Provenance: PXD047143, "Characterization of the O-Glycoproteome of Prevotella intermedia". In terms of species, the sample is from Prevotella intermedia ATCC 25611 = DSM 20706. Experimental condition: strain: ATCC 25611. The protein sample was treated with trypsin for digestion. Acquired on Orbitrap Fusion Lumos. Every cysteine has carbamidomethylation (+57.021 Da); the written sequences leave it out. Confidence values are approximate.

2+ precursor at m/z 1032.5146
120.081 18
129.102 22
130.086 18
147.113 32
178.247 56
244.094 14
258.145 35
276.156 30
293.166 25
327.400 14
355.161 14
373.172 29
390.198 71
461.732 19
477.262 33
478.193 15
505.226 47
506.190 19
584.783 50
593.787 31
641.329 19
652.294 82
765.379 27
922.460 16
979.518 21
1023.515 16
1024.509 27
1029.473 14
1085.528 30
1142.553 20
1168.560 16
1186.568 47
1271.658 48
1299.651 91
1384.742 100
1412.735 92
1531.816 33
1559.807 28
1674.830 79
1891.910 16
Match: (+26)-FFRPQGYYTLIFDNEK (uncertain, 50%) or something unlisted (uncertain, 50%)
Peak assignments:
mz,ion
1384.742,a11
1412.735,b11
1299.651,b10
652.294,y5
1674.830,b13
390.198,y3
584.783,b9-H2O++
1271.658,a10
505.226,y4
1186.568,b9
258.145,y2-H2O
477.262,b3
1531.816,a12
147.113,y1
593.787,b9++
276.156,y2
1085.528,b8
373.172,y3-NH3
1559.807,b12
765.379,y6
293.166,a2
129.102,y1-H2O
979.518,y8
506.190,FDNE internal
641.329,b10-H2O++
120.081,immonium F
130.086,y1-NH3
1168.560,b9-H2O
1023.515,precursor-H2O++
922.460,b7
244.094,NE internal